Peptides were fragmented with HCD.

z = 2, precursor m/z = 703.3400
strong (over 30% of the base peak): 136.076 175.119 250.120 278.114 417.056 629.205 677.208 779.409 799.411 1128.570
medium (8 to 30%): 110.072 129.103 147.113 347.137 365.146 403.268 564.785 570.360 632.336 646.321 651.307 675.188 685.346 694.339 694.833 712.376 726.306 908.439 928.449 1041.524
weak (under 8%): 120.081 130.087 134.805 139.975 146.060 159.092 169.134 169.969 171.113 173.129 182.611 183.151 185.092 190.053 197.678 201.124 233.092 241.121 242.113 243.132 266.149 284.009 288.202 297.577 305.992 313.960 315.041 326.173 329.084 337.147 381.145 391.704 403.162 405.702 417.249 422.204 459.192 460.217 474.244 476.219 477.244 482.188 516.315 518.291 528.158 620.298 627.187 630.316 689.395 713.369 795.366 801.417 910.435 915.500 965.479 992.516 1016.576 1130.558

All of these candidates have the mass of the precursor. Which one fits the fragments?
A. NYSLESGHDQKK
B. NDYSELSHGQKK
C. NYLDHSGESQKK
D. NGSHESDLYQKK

Pick A, NYSLESGHDQKK.

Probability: 0.99
Fragment matches:
250.120  a2
1128.570  y10
278.114  b2
799.411  y7
136.076  immonium Y
129.103  y1-H2O
347.137  b3-H2O
928.449  y8
694.833  p-NH3 2+
564.785  y10 2+
1041.524  y9
147.113  y1
403.268  y3
110.072  immonium H
365.146  b3
712.376  y6
646.321  y11 2+
694.339  p-H2O 2+
910.435  y8-H2O
201.124  SL internal
518.291  y4
460.217  b4-H2O
130.087  y1-NH3
173.129  SL-CO internal
337.147  a3
243.132  LE internal